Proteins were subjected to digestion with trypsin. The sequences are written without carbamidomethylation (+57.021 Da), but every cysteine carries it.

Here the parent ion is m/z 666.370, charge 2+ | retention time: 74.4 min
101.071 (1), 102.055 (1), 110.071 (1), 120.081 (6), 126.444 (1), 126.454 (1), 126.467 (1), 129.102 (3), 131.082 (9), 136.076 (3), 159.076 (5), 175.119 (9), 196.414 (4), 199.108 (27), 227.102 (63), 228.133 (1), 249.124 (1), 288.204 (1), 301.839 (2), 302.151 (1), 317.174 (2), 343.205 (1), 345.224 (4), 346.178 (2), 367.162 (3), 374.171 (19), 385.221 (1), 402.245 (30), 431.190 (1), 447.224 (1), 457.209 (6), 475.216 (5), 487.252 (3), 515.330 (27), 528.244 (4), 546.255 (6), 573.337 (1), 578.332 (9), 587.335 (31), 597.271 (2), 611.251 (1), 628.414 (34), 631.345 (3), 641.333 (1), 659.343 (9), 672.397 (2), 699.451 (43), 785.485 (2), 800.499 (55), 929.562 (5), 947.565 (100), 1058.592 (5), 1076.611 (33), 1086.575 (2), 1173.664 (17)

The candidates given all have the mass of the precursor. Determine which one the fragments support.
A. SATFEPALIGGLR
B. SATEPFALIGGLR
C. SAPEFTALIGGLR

C
b and y ions that find a matching peak: 10 for A, 10 for B and 13 for C.

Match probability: 99%
Peaks accounted for:
mz,ion
102.055,E immonium
120.081,F immonium
131.082,a_2
159.076,b_2
175.119,y_1
199.108,PE-CO internal
227.102,PE internal
228.133,a_3
249.124,FT internal
288.204,y_2
345.224,y_3
367.162,b_4-H2O
374.171,PEF internal
385.221,y_4-NH3
402.245,y_4
475.216,PEFT internal
515.330,y_5
546.255,PEFTA internal
578.332,y_11-H2O 2+
587.335,y_11 2+
628.414,y_6
659.343,PEFTAL internal
699.451,y_7
800.499,y_8
929.562,y_9-H2O
947.565,y_9
1058.592,y_10-H2O
1076.611,y_10
1173.664,y_11